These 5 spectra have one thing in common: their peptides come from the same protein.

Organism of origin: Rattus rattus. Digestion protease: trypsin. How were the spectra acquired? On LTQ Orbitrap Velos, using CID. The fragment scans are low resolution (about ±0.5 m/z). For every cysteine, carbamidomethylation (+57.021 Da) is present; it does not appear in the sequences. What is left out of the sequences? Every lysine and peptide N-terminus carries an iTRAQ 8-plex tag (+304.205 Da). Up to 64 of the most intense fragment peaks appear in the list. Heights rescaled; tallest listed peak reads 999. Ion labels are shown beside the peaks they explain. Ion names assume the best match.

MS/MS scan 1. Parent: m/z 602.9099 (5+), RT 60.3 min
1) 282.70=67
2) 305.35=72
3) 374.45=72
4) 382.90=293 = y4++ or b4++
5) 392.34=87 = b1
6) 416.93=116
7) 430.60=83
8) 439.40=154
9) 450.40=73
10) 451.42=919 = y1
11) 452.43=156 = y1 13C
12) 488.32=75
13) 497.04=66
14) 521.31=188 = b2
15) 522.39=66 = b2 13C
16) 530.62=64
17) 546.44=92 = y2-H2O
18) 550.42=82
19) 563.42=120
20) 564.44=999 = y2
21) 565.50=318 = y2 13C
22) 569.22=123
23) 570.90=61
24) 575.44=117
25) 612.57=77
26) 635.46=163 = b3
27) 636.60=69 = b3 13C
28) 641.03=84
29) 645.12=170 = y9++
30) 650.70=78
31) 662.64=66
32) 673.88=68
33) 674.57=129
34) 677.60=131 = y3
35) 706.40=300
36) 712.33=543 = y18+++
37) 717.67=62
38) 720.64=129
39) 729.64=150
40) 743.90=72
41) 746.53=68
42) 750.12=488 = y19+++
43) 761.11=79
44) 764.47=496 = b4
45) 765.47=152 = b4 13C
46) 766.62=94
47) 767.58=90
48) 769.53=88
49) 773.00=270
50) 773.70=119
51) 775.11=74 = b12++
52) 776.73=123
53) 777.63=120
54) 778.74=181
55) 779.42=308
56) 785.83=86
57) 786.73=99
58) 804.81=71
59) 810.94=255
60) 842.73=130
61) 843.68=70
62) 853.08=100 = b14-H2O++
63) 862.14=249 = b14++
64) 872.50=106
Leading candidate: SENELDGM(ox)HTGGSSPEALNSLLK, 99%

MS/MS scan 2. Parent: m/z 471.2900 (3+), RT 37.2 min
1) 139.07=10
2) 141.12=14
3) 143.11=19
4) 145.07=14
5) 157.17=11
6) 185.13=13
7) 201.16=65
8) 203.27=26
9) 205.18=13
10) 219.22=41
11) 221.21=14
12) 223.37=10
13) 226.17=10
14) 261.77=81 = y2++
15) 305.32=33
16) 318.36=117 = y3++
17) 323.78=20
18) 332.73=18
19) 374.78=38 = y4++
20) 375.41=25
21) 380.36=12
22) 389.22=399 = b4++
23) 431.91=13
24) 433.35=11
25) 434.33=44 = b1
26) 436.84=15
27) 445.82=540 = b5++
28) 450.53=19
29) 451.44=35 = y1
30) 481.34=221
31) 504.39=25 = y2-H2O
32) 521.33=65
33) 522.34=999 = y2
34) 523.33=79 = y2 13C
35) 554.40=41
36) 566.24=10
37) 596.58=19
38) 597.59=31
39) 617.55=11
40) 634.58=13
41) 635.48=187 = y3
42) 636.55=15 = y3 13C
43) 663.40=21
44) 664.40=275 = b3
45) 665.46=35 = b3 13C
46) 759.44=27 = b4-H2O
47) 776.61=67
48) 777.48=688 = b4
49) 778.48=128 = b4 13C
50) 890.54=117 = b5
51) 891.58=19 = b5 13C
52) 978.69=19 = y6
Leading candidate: ETEILAK, 99%

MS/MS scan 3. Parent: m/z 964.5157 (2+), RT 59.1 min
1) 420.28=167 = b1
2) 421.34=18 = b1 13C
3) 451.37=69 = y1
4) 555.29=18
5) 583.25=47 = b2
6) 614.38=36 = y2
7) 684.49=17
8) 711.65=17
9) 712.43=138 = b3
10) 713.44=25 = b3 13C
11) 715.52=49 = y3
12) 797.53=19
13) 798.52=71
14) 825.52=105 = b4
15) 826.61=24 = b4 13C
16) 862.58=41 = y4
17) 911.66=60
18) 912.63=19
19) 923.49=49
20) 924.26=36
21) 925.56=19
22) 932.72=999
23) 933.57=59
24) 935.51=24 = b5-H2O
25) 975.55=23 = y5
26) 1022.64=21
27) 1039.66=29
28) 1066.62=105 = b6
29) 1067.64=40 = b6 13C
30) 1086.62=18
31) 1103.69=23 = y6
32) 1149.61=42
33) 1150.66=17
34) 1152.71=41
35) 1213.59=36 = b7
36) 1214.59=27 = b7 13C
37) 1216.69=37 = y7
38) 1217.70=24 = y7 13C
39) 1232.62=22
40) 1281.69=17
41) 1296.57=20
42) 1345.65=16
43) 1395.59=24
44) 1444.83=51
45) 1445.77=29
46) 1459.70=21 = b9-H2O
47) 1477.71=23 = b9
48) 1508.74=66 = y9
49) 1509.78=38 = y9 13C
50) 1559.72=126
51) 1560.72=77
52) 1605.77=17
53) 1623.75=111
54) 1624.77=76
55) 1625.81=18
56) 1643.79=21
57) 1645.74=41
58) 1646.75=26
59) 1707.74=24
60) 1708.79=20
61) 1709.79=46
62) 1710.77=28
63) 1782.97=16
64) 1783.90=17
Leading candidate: DYELQLM(ox)TYK, 99%

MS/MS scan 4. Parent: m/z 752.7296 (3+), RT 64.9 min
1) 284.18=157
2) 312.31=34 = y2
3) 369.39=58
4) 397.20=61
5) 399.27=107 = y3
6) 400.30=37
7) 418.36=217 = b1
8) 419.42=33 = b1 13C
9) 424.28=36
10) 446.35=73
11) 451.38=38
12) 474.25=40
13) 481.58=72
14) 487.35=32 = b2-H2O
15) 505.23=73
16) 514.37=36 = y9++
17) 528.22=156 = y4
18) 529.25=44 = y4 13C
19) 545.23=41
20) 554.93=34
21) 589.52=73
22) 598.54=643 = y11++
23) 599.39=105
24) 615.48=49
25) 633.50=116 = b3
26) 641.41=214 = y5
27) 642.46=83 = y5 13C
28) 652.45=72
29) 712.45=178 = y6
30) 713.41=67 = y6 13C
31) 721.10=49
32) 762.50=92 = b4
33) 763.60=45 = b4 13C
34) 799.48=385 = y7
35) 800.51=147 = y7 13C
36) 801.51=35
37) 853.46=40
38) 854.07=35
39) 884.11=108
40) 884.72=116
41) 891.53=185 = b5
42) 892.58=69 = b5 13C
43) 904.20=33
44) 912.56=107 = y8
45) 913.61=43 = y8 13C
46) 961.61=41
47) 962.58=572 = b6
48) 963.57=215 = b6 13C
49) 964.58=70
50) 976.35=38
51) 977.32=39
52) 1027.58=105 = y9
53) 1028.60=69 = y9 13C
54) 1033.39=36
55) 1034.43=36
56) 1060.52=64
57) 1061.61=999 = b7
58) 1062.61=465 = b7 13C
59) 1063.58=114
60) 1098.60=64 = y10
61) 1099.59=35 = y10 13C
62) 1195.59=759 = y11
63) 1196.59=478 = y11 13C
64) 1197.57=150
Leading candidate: LSQEEAVPADLSALESHR, 99%

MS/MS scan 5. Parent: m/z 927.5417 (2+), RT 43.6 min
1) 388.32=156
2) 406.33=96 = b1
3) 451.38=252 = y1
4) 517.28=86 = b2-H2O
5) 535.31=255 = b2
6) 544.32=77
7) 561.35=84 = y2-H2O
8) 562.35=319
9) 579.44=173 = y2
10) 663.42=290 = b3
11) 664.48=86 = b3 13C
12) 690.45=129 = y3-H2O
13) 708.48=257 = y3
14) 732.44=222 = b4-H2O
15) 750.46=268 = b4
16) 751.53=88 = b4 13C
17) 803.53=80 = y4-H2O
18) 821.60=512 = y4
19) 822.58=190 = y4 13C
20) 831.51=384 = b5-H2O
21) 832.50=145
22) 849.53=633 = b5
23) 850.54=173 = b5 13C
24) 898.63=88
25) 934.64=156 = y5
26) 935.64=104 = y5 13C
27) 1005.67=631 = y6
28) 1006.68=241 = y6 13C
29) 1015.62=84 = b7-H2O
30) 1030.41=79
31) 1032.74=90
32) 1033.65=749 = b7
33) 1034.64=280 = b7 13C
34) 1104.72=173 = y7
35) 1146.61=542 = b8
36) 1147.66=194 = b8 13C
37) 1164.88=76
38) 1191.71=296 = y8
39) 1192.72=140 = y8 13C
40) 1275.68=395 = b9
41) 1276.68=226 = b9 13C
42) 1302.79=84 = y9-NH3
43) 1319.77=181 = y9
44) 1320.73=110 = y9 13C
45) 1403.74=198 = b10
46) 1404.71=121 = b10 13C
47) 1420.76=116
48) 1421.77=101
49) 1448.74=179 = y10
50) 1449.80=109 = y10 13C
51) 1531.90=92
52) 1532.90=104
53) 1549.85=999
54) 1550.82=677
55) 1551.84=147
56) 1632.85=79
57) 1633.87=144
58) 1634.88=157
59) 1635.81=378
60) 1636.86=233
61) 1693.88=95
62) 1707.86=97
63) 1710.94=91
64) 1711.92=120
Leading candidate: TEQSVALLEQK, 99%

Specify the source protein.
Microtubule-actin cross-linking factor 1 (Macf1, D3ZHV2, Rattus norvegicus).